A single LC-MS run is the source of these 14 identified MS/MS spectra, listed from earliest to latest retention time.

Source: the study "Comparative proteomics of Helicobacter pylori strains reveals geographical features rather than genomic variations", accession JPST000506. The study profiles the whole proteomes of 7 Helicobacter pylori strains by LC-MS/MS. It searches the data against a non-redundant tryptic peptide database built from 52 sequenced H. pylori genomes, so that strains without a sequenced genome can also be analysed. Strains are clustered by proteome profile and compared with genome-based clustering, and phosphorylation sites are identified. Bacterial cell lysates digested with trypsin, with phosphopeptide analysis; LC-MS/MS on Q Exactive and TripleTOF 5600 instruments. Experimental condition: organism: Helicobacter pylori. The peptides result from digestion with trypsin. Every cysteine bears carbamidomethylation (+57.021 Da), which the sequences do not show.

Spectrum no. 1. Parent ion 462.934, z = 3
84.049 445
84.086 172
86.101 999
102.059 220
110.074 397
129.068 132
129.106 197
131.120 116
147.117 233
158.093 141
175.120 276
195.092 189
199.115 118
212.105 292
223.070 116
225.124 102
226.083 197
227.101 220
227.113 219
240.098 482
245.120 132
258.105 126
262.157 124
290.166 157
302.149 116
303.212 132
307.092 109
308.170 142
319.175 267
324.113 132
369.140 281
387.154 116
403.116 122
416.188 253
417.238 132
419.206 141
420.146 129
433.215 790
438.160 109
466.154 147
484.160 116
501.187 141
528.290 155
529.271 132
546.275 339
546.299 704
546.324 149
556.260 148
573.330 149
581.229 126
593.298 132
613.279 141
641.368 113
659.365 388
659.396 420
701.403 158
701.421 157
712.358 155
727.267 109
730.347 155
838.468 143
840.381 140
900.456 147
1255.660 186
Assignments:
* 701.421 = y7
* 838.468 = y8 +H
* 573.330 = y11 2+ +GIH
* 225.124 = b2-NH3
* 110.074 = immonium H
Call: LQGIHHGVELGVK
P(correct): 0.90
Modifications: none
Intensity explained: 7%
Bond coverage: 3 of 12
Residues the ladder does not order: L1-Q2, G3-H5, G7-K13

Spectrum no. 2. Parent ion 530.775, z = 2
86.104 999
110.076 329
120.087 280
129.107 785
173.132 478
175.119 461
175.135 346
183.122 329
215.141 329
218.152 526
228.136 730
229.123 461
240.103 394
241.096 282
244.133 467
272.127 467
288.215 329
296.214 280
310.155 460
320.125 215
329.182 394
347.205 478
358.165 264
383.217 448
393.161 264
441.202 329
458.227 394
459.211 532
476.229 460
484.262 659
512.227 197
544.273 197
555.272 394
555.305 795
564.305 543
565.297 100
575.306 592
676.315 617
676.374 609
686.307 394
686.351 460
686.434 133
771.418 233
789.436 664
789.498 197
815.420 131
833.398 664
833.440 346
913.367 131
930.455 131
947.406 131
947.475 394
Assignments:
* 175.119 = y1 +R
* 383.217 = y3 +HA
* 484.262 = y4 +T
* 555.305 = y5 +A
* 686.351 = y6 +M
* 833.398 = y7 +F
* 947.475 = y8 +N
* 228.136 = b2 +IN
* 347.205 = a3
* 310.155 = internal ATH
* 393.161 = internal NFM
Call: INFMATHAR
P(correct): 0.99
Modifications: none
Intensity explained: 27%
Bond coverage: 7 of 8
Residues the ladder does not order: H7-A8

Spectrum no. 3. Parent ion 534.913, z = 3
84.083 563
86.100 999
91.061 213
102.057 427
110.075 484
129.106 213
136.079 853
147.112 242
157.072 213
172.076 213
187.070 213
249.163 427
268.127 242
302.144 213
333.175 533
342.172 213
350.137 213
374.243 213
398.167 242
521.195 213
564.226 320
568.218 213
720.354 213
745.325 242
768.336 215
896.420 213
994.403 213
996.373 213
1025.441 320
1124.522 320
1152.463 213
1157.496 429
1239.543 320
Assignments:
* 147.112 = y1 +K
* 333.175 = y3 +GE
* 896.420 = y7
* 1025.441 = y8 +E
* 1124.522 = y9 +V
* 1239.543 = y10 +D
* 745.325 = y12 2+ +YS
* 249.163 = a2
Call: IYSDVEERYDGEK
P(correct): 0.99
Modifications: none
Intensity explained: 25%
Bond coverage: 7 of 12
Residues the ladder does not order: Y2-S3, E7-D10, G11-E12

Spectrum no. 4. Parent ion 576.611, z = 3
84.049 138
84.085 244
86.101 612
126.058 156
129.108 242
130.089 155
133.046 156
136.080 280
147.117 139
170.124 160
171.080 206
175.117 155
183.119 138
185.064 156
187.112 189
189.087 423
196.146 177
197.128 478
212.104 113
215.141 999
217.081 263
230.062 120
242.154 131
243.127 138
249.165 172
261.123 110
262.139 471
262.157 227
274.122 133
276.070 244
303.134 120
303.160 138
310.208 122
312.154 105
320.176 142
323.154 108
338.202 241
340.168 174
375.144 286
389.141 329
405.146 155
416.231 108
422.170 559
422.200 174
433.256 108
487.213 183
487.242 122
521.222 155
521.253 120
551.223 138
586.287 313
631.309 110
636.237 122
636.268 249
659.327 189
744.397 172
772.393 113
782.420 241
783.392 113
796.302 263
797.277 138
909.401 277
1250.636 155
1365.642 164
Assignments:
* 262.139 = y2 +DK
* 189.087 = y3 2+ +D
* 217.081 = b2 +SE
* 1250.636 = b10
* 312.154 = b3-H2O
* 631.309 = b5-H2O
* 422.200 = b7-NH3 2+
Call: SELYRPNQVYTDDK
P(correct): 0.90
Modifications: none
Intensity explained: 13%
Bond coverage: 4 of 13
Residues the ladder does not order: S1-E2, L3-Y10, D13-K14

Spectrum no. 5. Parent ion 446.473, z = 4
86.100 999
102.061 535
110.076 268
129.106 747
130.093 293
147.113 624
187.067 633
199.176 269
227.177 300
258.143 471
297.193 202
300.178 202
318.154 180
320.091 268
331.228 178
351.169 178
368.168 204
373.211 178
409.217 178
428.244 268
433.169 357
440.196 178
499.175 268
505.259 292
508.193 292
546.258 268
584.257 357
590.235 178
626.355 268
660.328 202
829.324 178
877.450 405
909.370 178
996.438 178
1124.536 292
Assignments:
* 147.113 = y1 +K
* 626.355 = y6
* 877.450 = y9 +GGH
* 1124.536 = y11 +SC
* 227.177 = b2 +IL
* 546.258 = b5 +GM(ox)D
* 258.143 = y3-NH3
* 373.211 = y7-H2O 2+
* 320.091 = internal GM(ox)D
* 409.217 = internal GHLT
Call: ILGM(ox)DLSCGGHLTHGAK
P(correct): 0.90
Modifications: oxidation on M4
Intensity explained: 29%
Bond coverage: 6 of 16
Residues the ladder does not order: G3-D5, S7-C8, G9-H11, L12-A16

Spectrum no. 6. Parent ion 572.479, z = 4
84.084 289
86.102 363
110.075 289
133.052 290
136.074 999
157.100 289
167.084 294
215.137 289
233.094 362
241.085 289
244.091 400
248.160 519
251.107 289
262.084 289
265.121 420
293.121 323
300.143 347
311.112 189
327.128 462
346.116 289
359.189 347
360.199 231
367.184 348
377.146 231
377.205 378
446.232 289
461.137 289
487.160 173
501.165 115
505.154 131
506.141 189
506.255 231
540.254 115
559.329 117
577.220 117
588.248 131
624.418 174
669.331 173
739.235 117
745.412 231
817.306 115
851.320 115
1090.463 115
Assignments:
* 248.160 = y2 +TK
* 377.205 = y3 +E
* 506.255 = y4 +E
* 1090.463 = y9
* 244.091 = b2 +DQ
* 359.189 = y3-H2O
* 327.128 = b3-H2O
* 487.160 = b4-H2O
* 346.116 = internal CGQ
* 136.074 = immonium Y
Call: DQTCCGQPSYNSGYYEETK
P(correct): 0.90
Modifications: only the fixed ones
Intensity explained: 33%
Bond coverage: 5 of 18
Residues the ladder does not order: D1-Q2, T3-Y10, N11-Y15, T18-K19

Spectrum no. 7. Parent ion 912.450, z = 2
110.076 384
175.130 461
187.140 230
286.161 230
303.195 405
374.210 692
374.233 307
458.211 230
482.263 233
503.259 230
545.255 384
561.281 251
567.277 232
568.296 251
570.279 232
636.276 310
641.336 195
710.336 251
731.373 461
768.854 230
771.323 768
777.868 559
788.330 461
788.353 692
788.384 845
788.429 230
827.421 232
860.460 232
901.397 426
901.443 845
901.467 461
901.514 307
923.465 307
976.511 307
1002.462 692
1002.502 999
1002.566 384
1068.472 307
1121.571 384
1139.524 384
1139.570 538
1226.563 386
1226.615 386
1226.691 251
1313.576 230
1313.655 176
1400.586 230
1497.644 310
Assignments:
* 374.210 = y4
* 503.259 = y5 +E
* 788.384 = y8 +GPM
* 901.467 = y9 +I
* 1002.502 = y10 +T
* 1139.570 = y11 +H
* 570.279 = y11 2+
* 1226.615 = y12 +S
* 777.868 = y16 2+
* 923.465 = b10
* 1121.571 = y11-H2O
* 561.281 = y11-H2O 2+
* 768.854 = y16-H2O 2+
Call: IGVGPSSSHTIGPMEAGAR
P(correct): 0.90
Modifications: none
Intensity explained: 33%
Bond coverage: 8 of 18
Residues the ladder does not order: I1-V3, G4-S7, G12-M14, A16-R19

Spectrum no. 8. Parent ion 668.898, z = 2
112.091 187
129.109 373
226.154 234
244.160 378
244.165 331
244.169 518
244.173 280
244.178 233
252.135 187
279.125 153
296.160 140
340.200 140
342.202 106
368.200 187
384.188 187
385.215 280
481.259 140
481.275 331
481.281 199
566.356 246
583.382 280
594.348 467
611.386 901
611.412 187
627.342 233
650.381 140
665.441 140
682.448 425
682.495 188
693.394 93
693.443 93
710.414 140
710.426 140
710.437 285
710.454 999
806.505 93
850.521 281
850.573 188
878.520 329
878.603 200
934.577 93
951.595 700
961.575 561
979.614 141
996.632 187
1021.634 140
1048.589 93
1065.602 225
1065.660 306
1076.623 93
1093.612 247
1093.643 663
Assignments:
* 244.165 = y2 +PK
* 627.342 = y6
* 385.215 = b3 +RVE
* 611.386 = b5 +LL
* 710.454 = b6 +V
* 1093.643 = b10
* 226.154 = y2-H2O
* 340.200 = y3-H2O
* 934.577 = y9-H2O
* 481.275 = b4-NH3
* 961.575 = b9-H2O
* 342.202 = internal VEL
* 384.188 = internal PATN
Call: RVELLVPATNPK
P(correct): 0.90
Modifications: none
Intensity explained: 36%
Bond coverage: 4 of 11
Residues the ladder does not order: R1-E3, P7-N10, P11-K12

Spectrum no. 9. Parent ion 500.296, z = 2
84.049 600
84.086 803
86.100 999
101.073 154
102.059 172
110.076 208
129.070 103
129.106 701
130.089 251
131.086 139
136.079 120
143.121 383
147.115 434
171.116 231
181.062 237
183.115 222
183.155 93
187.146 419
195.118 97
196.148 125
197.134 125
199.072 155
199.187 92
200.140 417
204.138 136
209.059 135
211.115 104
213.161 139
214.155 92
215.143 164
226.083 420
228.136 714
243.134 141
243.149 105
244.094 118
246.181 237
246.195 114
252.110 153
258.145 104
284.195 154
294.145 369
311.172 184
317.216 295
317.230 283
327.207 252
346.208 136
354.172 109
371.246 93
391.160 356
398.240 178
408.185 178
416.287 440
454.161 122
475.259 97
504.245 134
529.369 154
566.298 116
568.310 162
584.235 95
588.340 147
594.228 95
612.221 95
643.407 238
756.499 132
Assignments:
* 147.115 = y1 +K
* 246.181 = y2 +V
* 317.216 = y3 +A
* 416.287 = y4 +V
* 529.369 = y5 +I
* 643.407 = y6 +N
* 756.499 = y7 +L
* 244.094 = b2 +EN
* 226.083 = b2-H2O
* 566.298 = b5-H2O
Call: ENLNIVAVK
P(correct): 0.99
Modifications: none
Intensity explained: 17%
Bond coverage: 7 of 8
Residues the ladder does not order: E1-N2

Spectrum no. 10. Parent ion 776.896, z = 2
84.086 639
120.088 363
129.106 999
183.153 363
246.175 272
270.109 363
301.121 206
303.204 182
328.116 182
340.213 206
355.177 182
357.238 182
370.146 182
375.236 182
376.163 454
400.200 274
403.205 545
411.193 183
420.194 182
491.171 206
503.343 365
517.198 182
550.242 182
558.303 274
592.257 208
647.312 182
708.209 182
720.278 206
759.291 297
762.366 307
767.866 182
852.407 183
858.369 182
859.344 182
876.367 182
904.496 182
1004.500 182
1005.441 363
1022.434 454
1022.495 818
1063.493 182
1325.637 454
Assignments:
* 303.204 = y3 +GVK
* 762.366 = y7
* 1022.495 = y9 +PY
* 1325.637 = y12 +FGV
* 375.236 = b3 +KVF
* 1005.441 = y9-NH3
Call: KVFGVPYDTENGVK
P(correct): 0.90
Modifications: none
Intensity explained: 19%
Bond coverage: 5 of 13
Residues the ladder does not order: K1-V2, G4-V5, P6-Y7, D8-N11, G12-K14

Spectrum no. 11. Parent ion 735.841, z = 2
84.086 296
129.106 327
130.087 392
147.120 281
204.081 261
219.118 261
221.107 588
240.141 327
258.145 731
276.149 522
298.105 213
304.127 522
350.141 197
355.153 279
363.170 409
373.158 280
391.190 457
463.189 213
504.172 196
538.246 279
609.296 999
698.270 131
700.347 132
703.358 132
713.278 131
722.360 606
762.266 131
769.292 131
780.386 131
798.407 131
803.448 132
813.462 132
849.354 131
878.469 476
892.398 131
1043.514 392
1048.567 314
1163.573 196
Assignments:
* 538.246 = y4
* 609.296 = y5 +A
* 722.360 = y6 +I
* 878.469 = y8 +GV
* 130.087 = y1-NH3
* 258.145 = y2-H2O
Call: AATDSM(ox)GVIAFDEK
P(correct): 0.90
Modifications: oxidation on M6
Intensity explained: 30%
Bond coverage: 4 of 13
Residues the ladder does not order: A1-M6, G7-V8, F11-K14

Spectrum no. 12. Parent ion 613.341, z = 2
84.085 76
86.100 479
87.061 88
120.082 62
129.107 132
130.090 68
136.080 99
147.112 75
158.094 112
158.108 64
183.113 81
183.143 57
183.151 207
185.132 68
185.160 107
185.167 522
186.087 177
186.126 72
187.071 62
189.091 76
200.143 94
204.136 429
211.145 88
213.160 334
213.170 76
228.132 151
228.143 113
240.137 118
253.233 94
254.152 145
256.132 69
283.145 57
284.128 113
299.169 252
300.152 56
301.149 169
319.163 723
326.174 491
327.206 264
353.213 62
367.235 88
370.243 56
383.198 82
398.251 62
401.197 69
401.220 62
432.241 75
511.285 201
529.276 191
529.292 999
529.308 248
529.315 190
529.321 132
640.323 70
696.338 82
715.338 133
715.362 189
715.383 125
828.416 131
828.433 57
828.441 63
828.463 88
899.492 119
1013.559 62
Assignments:
* 147.112 = y1 +K
* 204.136 = y2 +G
* 319.163 = y3 +D
* 432.241 = y4 +I
* 529.292 = y5 +P
* 715.362 = y7 +GE
* 828.441 = y8 +L
* 899.492 = y9 +A
* 213.160 = b2 +VL
* 327.206 = b3 +N
* 301.149 = y3-H2O
* 511.285 = y5-H2O
* 640.323 = y6-H2O
* 185.167 = a2
* 183.151 = internal PI-CO
* 186.087 = internal NA
* 187.071 = internal GE
* 211.145 = internal PI
* 299.169 = internal LNA
* 326.174 = internal PID
Call: VLNALGEPIDGK
P(correct): 0.99
Modifications: none
Intensity explained: 54%
Bond coverage: 9 of 11
Residues the ladder does not order: V1-L2, G6-E7

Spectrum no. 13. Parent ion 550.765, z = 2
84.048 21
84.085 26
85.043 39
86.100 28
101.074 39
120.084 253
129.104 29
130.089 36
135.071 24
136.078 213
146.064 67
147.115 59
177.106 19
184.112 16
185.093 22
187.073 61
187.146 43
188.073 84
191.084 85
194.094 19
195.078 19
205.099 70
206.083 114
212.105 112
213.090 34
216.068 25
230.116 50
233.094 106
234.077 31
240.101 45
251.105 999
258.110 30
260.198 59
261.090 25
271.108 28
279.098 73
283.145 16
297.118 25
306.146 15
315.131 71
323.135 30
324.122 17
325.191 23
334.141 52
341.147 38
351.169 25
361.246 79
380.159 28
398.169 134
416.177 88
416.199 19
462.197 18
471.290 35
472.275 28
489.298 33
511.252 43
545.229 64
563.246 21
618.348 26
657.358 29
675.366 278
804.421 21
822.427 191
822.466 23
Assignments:
* 147.115 = y1 +K
* 260.198 = y2 +I
* 361.246 = y3 +T
* 489.298 = y4 +Q
* 618.348 = y5 +E
* 675.366 = y6 +G
* 822.427 = y7 +F
* 279.098 = b2 +DY
* 129.104 = y1-H2O
* 471.290 = y4-H2O
* 472.275 = y4-NH3
* 657.358 = y6-H2O
* 804.421 = y7-H2O
* 261.090 = b2-H2O
* 251.105 = a2
* 398.169 = a3
* 187.073 = internal GE
* 205.099 = internal FG
* 212.105 = internal QT-H2O
* 230.116 = internal QT
* 258.110 = internal EQ
* 297.118 = internal GEQ-H2O
* 315.131 = internal GEQ
* 334.141 = internal FGE
* 416.177 = internal GEQT
* 462.197 = internal FGEQ
* 136.078 = immonium Y
Call: DYFGEQTIK
P(correct): 0.99
Modifications: none
Intensity explained: 65%
Bond coverage: 7 of 8
Residues the ladder does not order: D1-Y2

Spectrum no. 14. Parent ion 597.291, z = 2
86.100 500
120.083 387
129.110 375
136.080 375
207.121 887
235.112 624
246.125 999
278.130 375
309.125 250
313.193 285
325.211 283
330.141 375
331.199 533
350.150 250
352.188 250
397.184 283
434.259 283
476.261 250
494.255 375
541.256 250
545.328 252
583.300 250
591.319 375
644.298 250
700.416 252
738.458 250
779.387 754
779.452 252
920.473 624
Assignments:
* 331.199 = y3 +PSK
* 494.255 = y4 +Y
* 591.319 = y5 +P
* 920.473 = y8 +LTD
* 313.193 = y3-H2O
* 246.125 = a2
Call: CILTDPYPSK
P(correct): 0.90
Modifications: only the fixed ones
Intensity explained: 28%
Bond coverage: 4 of 9
Residues the ladder does not order: C1-I2, L3-D5, P8-K10